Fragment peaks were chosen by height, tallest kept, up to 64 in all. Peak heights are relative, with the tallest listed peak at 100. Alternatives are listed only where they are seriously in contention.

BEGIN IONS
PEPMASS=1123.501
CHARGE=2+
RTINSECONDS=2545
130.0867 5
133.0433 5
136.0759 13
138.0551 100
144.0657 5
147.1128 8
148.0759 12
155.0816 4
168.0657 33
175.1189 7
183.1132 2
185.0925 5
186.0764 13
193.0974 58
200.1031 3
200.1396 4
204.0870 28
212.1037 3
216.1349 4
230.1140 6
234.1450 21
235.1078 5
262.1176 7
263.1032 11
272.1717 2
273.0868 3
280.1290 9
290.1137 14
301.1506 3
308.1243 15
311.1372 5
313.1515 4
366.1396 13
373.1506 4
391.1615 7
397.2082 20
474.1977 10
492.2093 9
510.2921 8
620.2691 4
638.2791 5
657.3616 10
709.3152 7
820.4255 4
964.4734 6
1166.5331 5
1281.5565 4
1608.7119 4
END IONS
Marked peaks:
147.1128: y1 +K
234.1450: y2 +S
397.2082: y3 +Y
510.2921: y4 +L
657.3616: y5 +F
820.4255: y6 +Y
964.4734: y8 +GS
1166.5331: y10 +SD
1281.5565: y11 +D
1608.7119: y14 +AQQ
308.1243: b2 +[Carbamidomethyl]-YS
638.2791: b5 +TTQ
709.3152: b6 +A
130.0867: y1-NH3
216.1349: y2-H2O
290.1137: b2-H2O
391.1615: b3-H2O
492.2093: b4-H2O
620.2691: b5-H2O
193.0974: a1
280.1290: a2
200.1031: int(QA)
212.1037: int(TQ-H2O)
230.1140: int(TQ)
301.1506: int(TQA)
311.1372: int(YF)
136.0759: immonium Y
Top candidate: [Carbamidomethyl]-YSTTQAQQDSDGSYFLYSK 70%; or another sequence or form 30%
Neutral mass: 2244.987 Da

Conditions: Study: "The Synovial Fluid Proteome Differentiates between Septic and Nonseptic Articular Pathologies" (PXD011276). Material from Equus caballus was analysed. The sample: material: synovial fluid; health: osteochondrosis; extract: ProteoMiner low-abundance protein enrichment, on-bead tryptic digest. Protease for the digest: trypsin. These spectra were measured on Q Exactive.